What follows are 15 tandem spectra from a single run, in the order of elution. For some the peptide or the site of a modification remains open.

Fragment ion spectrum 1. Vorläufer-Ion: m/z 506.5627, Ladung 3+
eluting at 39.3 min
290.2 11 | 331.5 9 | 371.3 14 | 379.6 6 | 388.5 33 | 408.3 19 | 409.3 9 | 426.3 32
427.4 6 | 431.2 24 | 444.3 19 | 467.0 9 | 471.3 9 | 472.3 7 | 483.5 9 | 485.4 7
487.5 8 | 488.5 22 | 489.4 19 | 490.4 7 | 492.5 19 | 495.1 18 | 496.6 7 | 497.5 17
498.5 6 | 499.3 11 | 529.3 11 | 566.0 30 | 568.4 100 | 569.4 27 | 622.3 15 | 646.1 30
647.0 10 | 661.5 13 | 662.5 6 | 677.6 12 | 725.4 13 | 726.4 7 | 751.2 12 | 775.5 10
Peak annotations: nothing assigned
Candidate: no confident match

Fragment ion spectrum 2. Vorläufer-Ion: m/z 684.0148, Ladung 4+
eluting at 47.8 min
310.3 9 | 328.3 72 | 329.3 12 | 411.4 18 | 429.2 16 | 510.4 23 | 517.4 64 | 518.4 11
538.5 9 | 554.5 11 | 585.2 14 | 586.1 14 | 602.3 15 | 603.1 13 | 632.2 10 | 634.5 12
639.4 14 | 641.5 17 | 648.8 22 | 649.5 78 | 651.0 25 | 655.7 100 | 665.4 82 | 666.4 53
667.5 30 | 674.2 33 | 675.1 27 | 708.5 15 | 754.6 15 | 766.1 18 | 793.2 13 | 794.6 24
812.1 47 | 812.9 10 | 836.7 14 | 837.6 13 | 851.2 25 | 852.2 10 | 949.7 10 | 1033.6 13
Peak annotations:
- 411.4: y6(2+)
- 1033.6: y8
- 517.4: y8(2+)
- 602.3: y10(2+)
- 754.6: y19(3+)
- 812.1: y21(3+)
- 794.6: b15(2+)
- 851.2: b16(2+)
- 766.1: b14(2+) or y13-NH3(2+)
Candidate: DGKGDAC(cam)DHDDDNDGIPDD(me)KDNC(cam)R [0.15] / DGKGDAC(cam)DHDDDNDGIPDDKD(me)NC(cam)R [0.10] / DGKGDAC(cam)DHDDDNDGIPD(me)DKDNC(cam)R [0.10] / DGKGDAC(cam)DHDDDNDGIPDDK(me)DNC(cam)R [0.05]
Localization is not certain.

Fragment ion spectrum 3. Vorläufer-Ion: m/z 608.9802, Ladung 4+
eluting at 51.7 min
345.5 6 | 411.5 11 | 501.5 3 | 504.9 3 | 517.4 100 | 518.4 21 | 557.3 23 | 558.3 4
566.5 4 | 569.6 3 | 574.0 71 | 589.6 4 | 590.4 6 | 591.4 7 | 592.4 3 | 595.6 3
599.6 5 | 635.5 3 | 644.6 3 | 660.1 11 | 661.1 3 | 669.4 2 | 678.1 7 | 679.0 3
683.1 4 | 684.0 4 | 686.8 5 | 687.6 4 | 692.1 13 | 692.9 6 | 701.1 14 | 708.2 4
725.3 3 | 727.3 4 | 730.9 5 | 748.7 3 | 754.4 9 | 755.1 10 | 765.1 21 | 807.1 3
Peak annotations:
- 411.5: y6(2+)
- 517.4: y8(2+)
- 574.0: y9(2+)
- 660.1: y11(2+)
- 754.4: y19(3+)
- 701.1: b13(2+)
Candidate: GDAC(cam)DHDDDNDGIPDD(me)KDNC(cam)R [0.15] / GDAC(cam)DHDDDNDGIPD(me)DKDNC(cam)R [0.10] / GDAC(cam)DHDDDNDGIPDDKD(me)NC(cam)R [0.10]
Localization is not certain.

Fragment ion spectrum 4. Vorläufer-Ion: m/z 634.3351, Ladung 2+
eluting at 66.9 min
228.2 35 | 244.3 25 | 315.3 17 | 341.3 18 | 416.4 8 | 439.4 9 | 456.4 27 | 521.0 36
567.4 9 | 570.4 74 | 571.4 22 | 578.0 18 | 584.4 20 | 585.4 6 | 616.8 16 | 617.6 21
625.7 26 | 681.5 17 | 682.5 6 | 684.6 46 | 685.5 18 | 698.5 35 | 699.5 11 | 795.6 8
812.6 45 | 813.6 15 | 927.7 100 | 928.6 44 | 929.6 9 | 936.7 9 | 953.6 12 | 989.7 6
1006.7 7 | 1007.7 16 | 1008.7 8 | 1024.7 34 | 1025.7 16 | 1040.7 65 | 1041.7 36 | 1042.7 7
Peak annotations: nothing assigned
Candidate: unknown

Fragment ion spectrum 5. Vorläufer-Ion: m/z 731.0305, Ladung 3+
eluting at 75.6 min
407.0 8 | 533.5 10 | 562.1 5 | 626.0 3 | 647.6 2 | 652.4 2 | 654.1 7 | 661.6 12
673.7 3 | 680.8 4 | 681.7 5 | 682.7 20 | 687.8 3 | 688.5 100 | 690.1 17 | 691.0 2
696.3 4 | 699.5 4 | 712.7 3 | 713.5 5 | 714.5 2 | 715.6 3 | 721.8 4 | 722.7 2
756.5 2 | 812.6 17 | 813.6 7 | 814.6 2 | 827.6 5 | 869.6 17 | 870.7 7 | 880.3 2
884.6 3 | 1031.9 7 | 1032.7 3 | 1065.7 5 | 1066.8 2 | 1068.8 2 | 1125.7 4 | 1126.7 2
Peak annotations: nothing assigned
Candidate: no confident match

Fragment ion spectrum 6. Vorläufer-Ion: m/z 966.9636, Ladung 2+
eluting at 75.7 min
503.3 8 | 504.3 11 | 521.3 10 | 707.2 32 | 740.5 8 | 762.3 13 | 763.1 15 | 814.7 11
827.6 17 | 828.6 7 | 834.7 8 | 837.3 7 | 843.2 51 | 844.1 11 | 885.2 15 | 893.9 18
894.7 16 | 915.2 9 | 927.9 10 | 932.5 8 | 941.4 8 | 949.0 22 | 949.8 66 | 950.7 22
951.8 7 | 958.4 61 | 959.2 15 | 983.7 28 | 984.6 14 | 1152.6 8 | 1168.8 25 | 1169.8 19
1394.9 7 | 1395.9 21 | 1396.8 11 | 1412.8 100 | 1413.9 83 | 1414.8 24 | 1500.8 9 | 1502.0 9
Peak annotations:
- 827.6: y7
- 983.7: y9
- 1168.8: y11
- 1412.8: y13
- 707.2: y13(2+)
- 814.7: y15(2+)
- 843.2: y16(2+)
- 521.3: b5
- 1500.8: b14
- 837.3: b16(2+)
- 1394.9: y13-H2O
- 1395.9: y13-NH3
- 762.3: y14-H2O(2+)
- 503.3: b5-H2O
- 504.3: b5-NH3
- 932.5: b9-H2O
- 893.9: y17(2+) or b17(2+)
- 958.4: precursor-H2O(2+)
- 828.6: y7 M+1
- 984.6: y9 M+1
- 1169.8: y11 M+1
- 1396.8: y13-NH3 M+1
- 1413.9: y13 M+1
- 1502.0: b14 M+1
Candidate: FTGSQPFGQGVEH(cam)ATANK [0.40] / FTGSQPFGQGVE(cam)HATANK [0.35]
Localization is not certain.

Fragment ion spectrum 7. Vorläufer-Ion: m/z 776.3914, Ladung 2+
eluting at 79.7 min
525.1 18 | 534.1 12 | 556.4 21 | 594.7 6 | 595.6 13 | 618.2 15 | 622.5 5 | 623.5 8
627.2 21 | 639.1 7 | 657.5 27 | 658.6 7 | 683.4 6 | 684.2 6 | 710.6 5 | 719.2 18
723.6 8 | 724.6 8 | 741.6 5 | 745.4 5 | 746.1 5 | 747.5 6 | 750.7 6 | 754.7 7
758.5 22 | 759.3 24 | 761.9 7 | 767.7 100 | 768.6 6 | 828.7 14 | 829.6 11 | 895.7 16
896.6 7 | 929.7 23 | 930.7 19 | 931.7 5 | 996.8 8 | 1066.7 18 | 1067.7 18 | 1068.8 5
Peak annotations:
- 556.4: y5
- 657.5: y6
- 829.6: y8
- 930.7: y9
- 1067.7: y10
- 622.5: b5
- 723.6: b6
- 895.7: b8
- 754.7: y7-H2O
- 767.7: precursor-H2O(2+)
- 658.6: y6 M+1
- 896.6: b8 M+1
- 931.7: y9 M+1
- 1068.8: y10 M+1
Candidate: NALWHTGN(deam)TPGQVR [0.70] / N(deam)ALWHTGNTPGQVR [0.25]
Localization is not certain.

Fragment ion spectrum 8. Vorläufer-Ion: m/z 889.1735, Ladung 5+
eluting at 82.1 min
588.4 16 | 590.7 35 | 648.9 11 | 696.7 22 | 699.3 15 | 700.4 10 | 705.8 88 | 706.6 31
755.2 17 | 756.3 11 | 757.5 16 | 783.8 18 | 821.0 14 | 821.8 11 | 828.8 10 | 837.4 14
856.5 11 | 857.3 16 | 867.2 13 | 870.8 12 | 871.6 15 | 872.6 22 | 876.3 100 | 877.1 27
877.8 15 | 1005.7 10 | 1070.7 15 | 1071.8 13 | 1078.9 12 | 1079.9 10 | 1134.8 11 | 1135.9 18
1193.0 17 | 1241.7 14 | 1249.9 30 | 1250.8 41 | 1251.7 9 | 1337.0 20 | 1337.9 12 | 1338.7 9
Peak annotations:
- 699.3: y6
- 705.8: y13(2+)
- 1249.9: b22(2+)
Candidate: IGDTC(cam)DNNQDIDEDGHQNNLDNC(cam)P(ox)YVPNANQADHDKDGK [0.25] / IGDTC(cam)DNNQDIDEDGH(ox)QNNLDNC(cam)PYVPNANQADHDKDGK [0.10]
Localization is not certain.

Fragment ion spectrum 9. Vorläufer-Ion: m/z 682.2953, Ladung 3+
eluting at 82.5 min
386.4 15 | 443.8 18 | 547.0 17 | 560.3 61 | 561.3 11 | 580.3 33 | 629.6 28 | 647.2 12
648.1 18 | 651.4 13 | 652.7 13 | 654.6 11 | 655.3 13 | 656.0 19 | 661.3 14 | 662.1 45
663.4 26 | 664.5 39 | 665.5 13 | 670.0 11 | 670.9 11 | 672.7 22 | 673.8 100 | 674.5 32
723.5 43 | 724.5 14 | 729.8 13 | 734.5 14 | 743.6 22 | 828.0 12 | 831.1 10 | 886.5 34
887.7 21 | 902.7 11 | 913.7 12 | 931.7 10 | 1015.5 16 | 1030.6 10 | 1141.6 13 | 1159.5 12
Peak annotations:
- 386.4: y3
- 560.3: y4
- 723.5: y5
- 886.5: y6
- 443.8: y6(2+)
- 1015.5: y7
- 1030.6: b9
- 1159.5: b10
- 580.3: b10(2+)
- 662.1: b11(2+)
- 743.6: b12(2+)
- 1141.6: b10-H2O
- 734.5: b12-H2O(2+)
- 561.3: y4 M+1
- 724.5: y5 M+1
Candidate: EEYGHSEVVEYYC(pam)NPR [0.40]

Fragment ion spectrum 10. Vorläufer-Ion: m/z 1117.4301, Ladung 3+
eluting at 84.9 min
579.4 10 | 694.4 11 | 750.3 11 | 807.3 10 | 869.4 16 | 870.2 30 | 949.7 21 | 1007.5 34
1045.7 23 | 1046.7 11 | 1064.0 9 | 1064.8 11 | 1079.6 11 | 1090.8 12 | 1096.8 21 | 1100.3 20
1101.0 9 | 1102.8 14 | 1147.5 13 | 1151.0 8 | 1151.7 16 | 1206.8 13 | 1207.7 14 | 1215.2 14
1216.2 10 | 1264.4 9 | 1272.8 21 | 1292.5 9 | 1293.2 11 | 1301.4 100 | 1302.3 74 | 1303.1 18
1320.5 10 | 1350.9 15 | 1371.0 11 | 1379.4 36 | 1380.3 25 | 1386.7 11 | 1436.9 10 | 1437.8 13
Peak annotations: nothing assigned
Candidate: none found

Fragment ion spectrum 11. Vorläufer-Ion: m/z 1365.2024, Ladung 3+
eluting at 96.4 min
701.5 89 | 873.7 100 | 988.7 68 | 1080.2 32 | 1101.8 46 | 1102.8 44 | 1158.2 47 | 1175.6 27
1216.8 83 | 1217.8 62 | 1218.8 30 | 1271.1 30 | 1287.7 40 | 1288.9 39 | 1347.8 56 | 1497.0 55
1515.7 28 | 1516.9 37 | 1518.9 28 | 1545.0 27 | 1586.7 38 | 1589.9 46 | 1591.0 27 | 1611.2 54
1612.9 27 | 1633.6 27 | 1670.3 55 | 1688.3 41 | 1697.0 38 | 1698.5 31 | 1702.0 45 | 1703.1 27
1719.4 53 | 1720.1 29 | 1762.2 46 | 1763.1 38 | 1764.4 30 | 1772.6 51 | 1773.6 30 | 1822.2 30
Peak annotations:
- 701.5: y6
- 873.7: y8
- 988.7: y9
- 1101.8: y10
- 1216.8: y11
- 1287.7: y12
- 1518.9: y14
- 1589.9: y15
- 1762.2: y17
- 1175.6: b9
- 1515.7: b12
- 1586.7: b13
- 1702.0: b14
- 1497.0: b27(2+)
- 1611.2: b29(2+)
- 1158.2: b20-H2O(2+)
- 1545.0: b28-H2O(2+)
- 1217.8: y11 M+1
- 1591.0: y15 M+1
- 1703.1: b14 M+1
- 1763.1: y17 M+1
Candidate: C(cam)DNC(cam)PYNHNPDQADTDNN(deam)GEGDAC(cam)AADIDGDGILNER [0.50] / C(cam)DNC(cam)PYNHNPDQADTDN(deam)NGEGDAC(cam)AADIDGDGILNER [0.10]
Localization is not certain.

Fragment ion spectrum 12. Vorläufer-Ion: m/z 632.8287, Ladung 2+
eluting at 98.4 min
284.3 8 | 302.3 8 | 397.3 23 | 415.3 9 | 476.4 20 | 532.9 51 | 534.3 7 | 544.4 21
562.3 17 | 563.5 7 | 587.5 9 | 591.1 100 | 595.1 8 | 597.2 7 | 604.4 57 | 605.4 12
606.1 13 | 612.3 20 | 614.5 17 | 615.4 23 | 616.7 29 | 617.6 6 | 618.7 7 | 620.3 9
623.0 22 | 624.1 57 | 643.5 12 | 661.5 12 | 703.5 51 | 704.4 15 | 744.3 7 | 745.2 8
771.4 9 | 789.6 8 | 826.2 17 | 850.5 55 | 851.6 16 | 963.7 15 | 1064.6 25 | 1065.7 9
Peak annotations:
- 476.4: y3
- 604.4: y4
- 703.5: y5
- 850.5: y6
- 963.7: y7
- 1064.6: y8
- 532.9: y8(2+)
- 302.3: b3
- 415.3: b4
- 562.3: b5
- 661.5: b6
- 789.6: b7
- 284.3: b3-H2O
- 397.3: b4-H2O
- 544.4: b5-H2O
- 643.5: b6-H2O
- 624.1: precursor-H2O(2+)
- 563.5: b5 M+1
- 605.4: y4 M+1
- 704.4: y5 M+1
- 851.6: y6 M+1
- 1065.7: y8 M+1
Candidate: SITLFVQE(cam)DR [0.40] / SITLFVQED(cam)R [0.30]
Localization is not certain.

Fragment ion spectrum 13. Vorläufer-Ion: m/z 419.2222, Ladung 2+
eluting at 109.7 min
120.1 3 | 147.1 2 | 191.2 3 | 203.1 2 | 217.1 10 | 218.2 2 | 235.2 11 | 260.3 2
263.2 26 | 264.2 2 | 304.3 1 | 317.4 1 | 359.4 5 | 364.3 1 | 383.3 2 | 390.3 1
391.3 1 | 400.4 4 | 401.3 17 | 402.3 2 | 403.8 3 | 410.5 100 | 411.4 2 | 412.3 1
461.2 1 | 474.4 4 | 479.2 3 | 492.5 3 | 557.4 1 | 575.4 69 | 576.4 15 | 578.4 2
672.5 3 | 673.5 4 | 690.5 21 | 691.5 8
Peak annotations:
- 147.1: y1
- 474.4: y4
- 690.5: y6
- 672.5: y6-H2O
- 120.1: a1
- 410.5: precursor-H2O(2+)
Candidate: M(ox)ESLTLK [0.30] / YSP(ox)DVLK [0.05] / GC(cam)NFVLK [0.05]
More than one sequence is compatible with the scan.

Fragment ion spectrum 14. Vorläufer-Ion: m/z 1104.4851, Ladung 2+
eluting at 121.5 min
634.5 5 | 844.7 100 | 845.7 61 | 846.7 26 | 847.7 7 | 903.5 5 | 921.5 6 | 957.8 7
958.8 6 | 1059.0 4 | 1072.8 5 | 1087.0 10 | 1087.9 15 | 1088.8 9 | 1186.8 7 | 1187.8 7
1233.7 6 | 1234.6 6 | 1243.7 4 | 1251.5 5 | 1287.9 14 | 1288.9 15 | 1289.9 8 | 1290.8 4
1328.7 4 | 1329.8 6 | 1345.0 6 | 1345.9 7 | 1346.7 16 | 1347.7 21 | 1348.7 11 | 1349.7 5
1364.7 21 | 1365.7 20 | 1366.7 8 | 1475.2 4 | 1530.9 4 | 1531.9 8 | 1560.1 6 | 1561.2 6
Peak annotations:
- 634.5: y5
- 844.7: y7
- 957.8: y8
- 1072.8: y9
- 1186.8: y10
- 1287.9: y11
- 1530.9: y13
- 921.5: b7
- 1251.5: b10
- 1364.7: b11
- 903.5: b7-H2O
- 1233.7: b10-H2O
- 1234.6: b10-NH3
- 1346.7: b11-H2O
- 1347.7: b11-NH3
- 845.7: y7 M+1
- 1348.7: b11-NH3 M+1
- 1365.7: b11 M+1
Candidate: E(cam)C(cam)DTDGWTNDIPIC(cam)EVVK [0.15] / EC(cam)DTD(cam)GWTNDIPIC(cam)EVVK [0.15] / EC(cam)D(cam)TDGWTNDIPIC(cam)EVVK [0.10]
Localization is not certain.

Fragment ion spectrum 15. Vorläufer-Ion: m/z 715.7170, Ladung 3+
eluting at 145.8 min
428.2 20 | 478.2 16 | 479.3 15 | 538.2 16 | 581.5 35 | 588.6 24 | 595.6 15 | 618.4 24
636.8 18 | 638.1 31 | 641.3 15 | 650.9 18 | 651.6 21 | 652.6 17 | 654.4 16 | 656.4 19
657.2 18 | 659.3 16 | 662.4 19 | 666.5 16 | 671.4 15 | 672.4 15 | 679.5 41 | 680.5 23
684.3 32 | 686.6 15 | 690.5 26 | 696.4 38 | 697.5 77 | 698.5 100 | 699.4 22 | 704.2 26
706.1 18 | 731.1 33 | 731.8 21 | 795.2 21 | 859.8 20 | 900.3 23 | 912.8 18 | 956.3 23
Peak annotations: nothing assigned
Candidate: no reliable match

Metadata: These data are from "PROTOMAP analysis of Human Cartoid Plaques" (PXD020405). Biological source: Homo sapiens. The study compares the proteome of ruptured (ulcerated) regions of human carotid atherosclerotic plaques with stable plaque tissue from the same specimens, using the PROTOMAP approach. 100 µg protein extract separated on 10% SDS-PAGE; each lane cut into 22 bands, in-gel trypsin digestion; label-free LC-MS/MS on LTQ or LTQ Orbitrap Velos. The sample: material: carotid atherosclerotic plaque tissue; clinical group: carotid atherosclerosis; method: SDS-PAGE in-gel tryptic digest, label-free LC-MS/MS; fraction: gel band 3. Proteins were digested with trypsin. Fragmentation technique: CID. Expect fragment mass errors of up to 0.5 m/z.